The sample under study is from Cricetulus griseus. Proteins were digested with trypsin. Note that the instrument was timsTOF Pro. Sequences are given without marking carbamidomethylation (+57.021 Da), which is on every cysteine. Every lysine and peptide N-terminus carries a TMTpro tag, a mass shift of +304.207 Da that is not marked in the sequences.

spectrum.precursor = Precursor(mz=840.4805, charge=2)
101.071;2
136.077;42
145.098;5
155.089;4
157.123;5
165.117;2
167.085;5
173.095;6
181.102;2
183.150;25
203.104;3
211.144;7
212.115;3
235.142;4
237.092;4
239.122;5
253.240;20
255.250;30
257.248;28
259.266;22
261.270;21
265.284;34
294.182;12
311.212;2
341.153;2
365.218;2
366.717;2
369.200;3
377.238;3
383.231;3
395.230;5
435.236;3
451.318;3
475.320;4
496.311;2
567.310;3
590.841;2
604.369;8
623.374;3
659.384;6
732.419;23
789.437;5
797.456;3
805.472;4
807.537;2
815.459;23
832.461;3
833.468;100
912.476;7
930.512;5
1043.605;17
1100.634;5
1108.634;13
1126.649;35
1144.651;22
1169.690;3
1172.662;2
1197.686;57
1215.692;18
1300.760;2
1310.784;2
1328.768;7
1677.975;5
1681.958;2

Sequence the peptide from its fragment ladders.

The precursor, m/z 840.4805 with charge state 2+, has neutral mass 1678.946 Da.

Series: b; read from: N-terminus; start: a proton (1.007):
b2 475.320: +474.313 = a gap consistent with A + V, or G + L/I, after taking off the terminal +304.21
b3 604.369: +129.049 = E
b4 732.419: +128.050 = Q
b5 833.468: +101.049 = T
b6 930.512: +97.044 = P
b7 1043.605: +113.093 = L/I
b8 1144.651: +101.046 = T
b9 1215.692: +71.041 = A
b10 1328.768: +113.076 = L/I
Going from the last b ion to the whole peptide (MH+ minus water): 333.18 = a gap, left open

Sequence with mass gaps: [gap 474.313]EQTPLTAL[gap 333.18]. L = Leu or Ile.

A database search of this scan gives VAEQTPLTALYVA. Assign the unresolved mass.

The gap of 474.313 is [TMTpro]-VA, calculated 474.313.
The gap of 333.18 is YVA, calculated 333.169.
The peptide's calculated mass is 1678.947 Da.

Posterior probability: 99%
Ions assigned:
- b2, 475.32
- b3, 604.37
- b4, 732.42
- b5, 833.47
- b6, 930.51
- b7, 1043.61
- b8, 1144.65
- b9, 1215.69
- b10, 1328.77
- b5-H2O, 815.46
- b8-H2O, 1126.65
- b9-H2O, 1197.69
- a5, 805.47
- PL-CO internal, 183.15
- PL internal, 211.14
- PLTA internal, 383.23
- PLTAL internal, 496.31
- imm. Q, 101.07
- imm. Y, 136.08